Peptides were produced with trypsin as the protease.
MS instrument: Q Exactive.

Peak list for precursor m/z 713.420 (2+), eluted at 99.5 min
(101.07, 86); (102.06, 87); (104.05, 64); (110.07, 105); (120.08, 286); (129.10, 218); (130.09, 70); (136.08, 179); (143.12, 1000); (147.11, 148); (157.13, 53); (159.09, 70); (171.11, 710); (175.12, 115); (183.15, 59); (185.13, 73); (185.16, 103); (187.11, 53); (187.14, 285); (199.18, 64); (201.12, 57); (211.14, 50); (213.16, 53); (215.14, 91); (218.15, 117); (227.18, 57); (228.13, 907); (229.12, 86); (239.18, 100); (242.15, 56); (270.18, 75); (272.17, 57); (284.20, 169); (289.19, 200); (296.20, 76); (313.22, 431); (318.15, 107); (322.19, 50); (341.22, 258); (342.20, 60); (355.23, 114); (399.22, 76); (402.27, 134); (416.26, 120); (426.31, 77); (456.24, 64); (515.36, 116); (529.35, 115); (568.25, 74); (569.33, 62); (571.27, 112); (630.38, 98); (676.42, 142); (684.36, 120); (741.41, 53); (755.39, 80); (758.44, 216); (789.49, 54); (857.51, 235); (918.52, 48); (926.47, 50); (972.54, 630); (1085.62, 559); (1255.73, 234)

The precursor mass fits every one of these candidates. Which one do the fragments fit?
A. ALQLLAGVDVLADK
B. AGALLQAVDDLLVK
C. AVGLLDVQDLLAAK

Choose C, AVGLLDVQDLLAAK.

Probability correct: 99%
Interpreted peaks: y1 (147.11); y2 (218.15); y3 (289.19); y4 (402.27); y5 (515.36); y6 (630.38); y7 (758.44); y8 (857.51); y9 (972.54); y10 (1085.62); y12 (1255.73); b2 (171.11); b3 (228.13); b4 (341.22); b6 (569.33); y1-H2O (129.10); y1-NH3 (130.09); y2-NH3 (201.12); a2 (143.12); a4 (313.22); internal-LA-CO (157.13); internal-LA (185.13); internal-LL-CO (199.18); internal-LL (227.18); internal-LD (229.12); internal-VGL (270.18); internal-GLL (284.20); internal-LLD (342.20); internal-GLLD (399.22); internal-LDVQ (456.24); imm(Q) (101.07)